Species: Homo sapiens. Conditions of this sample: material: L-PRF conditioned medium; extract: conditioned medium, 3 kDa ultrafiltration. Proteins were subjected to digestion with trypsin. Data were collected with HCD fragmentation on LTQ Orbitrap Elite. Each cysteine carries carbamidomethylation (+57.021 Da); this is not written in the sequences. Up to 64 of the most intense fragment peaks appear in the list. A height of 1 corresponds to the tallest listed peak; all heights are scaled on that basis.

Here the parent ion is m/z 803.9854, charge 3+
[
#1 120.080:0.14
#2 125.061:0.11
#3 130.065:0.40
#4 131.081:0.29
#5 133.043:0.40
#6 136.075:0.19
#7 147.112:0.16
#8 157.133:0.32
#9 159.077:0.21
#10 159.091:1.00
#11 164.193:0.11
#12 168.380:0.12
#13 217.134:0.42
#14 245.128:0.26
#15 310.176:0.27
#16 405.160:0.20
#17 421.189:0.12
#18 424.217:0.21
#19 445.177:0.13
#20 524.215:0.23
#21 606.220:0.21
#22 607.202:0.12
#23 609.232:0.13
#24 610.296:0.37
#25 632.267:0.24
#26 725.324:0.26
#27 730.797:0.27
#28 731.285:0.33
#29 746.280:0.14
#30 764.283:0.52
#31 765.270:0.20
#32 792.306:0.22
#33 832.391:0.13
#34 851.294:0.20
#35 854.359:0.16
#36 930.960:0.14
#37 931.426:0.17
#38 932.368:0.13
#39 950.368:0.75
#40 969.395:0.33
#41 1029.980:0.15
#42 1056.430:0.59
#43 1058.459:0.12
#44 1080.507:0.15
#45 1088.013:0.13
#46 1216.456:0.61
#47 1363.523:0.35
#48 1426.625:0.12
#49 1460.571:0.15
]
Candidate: SACKDSDWPFCSDEDWNYK
Est. probability: 99%
Monoisotopic mass: 2408.9314 Da; Mass error: +1.2 ppm; Matched intensity: 68%; Bonds covered: 13 of 18; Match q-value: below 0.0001; Protein match: Fibrinogen alpha chain (FGA, P02671); Neutral mass: 2408.934 Da; Peptide ends: one end was not made by the enzyme
Assignments:
[
#1 120.080:0.14 imm F
#2 125.061:0.11 n/a
#3 130.065:0.40 n/a
#4 131.081:0.29 a2
#5 133.043:0.40 imm C(cam)
#6 136.075:0.19 imm Y
#7 147.112:0.16 y1
#8 157.133:0.32 n/a
#9 159.077:0.21 b2
#10 159.091:1.00 imm W
#11 164.193:0.11 n/a
#12 168.380:0.12 n/a
#13 217.134:0.42 internal PF-CO
#14 245.128:0.26 internal PF
#15 310.176:0.27 y2
#16 405.160:0.20 internal PFC
#17 421.189:0.12 n/a
#18 424.217:0.21 y3
#19 445.177:0.13 n/a
#20 524.215:0.23 b9(2+)
#21 606.220:0.21 n/a
#22 607.202:0.12 n/a
#23 609.232:0.13 n/a
#24 610.296:0.37 y4
#25 632.267:0.24 n/a
#26 725.324:0.26 y5
#27 730.797:0.27 y11(2+)
#28 731.285:0.33 n/a
#29 746.280:0.14 b7-H2O
#30 764.283:0.52 b7
#31 765.270:0.20 n/a
#32 792.306:0.22 n/a
#33 832.391:0.13 n/a
#34 851.294:0.20 n/a
#35 854.359:0.16 y6
#36 930.960:0.14 n/a
#37 931.426:0.17 n/a
#38 932.368:0.13 b8-H2O
#39 950.368:0.75 b8
#40 969.395:0.33 y7
#41 1029.980:0.15 n/a
#42 1056.430:0.59 y8
#43 1058.459:0.12 n/a
#44 1080.507:0.15 n/a
#45 1088.013:0.13 n/a
#46 1216.456:0.61 y9
#47 1363.523:0.35 y10
#48 1426.625:0.12 n/a
#49 1460.571:0.15 y11
]